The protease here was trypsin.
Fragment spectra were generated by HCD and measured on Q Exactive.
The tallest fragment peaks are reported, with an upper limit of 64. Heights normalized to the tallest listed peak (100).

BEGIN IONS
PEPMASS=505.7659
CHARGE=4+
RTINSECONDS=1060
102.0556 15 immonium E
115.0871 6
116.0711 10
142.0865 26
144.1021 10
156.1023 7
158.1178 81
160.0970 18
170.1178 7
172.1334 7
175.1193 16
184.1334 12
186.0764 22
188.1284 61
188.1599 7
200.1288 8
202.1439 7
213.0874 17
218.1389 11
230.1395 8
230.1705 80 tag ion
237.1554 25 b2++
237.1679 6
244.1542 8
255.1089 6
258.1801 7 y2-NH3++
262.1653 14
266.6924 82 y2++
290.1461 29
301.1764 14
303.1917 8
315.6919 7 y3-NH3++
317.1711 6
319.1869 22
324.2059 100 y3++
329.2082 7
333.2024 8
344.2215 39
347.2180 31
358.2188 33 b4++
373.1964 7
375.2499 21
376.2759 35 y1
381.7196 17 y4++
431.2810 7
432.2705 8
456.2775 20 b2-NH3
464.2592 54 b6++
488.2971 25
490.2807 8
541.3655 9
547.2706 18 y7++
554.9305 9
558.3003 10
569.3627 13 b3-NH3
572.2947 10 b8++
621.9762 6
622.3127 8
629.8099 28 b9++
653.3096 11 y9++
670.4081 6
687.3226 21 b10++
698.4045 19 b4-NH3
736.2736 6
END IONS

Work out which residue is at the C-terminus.
Lysine [K].

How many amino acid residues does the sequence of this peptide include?
Number of residues: 13.

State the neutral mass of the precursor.
From (m/z − 1.00728) × 4 we get 2019.034 Da.

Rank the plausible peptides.
- (+229.16)-SRLEPDSEDDDRK(+229.16), probability 99%

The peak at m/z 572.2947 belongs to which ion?
m/z 572.2947 corresponds to b8++, i.e. the first 8 residues (SRLEPDSE), charge 2+.